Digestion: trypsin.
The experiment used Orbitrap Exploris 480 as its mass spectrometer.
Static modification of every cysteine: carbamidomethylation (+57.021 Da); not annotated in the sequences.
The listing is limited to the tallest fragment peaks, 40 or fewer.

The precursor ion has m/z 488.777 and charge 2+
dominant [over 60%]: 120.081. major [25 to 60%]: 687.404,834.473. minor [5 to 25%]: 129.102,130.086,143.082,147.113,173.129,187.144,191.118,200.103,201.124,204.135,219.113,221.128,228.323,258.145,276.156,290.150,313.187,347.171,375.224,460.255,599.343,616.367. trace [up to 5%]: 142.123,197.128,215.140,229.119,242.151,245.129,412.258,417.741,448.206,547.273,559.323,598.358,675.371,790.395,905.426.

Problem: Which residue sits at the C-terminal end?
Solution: Lysine, written K.

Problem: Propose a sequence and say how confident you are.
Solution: AAFAQLVEK [near certain]

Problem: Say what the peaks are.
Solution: 120.081: F immonium, 129.102: y1-H2O, 130.086: y1-NH3, 143.082: b2, 147.113: y1, 191.118: AF-CO internal, 200.103: AQ internal, 201.124: VE-CO internal, 219.113: AF internal, 229.119: VE internal, 242.151: QL internal, 258.145: y2-H2O, 276.156: y2, 290.150: b3, 313.187: AQL internal, 347.171: FAQ internal, 375.224: y3, 412.258: AQLV internal, 417.741: y7^2+, 460.255: FAQL internal, 598.358: y5-H2O, 599.343: y5-NH3, 616.367: y5, 687.404: y6, 834.473: y7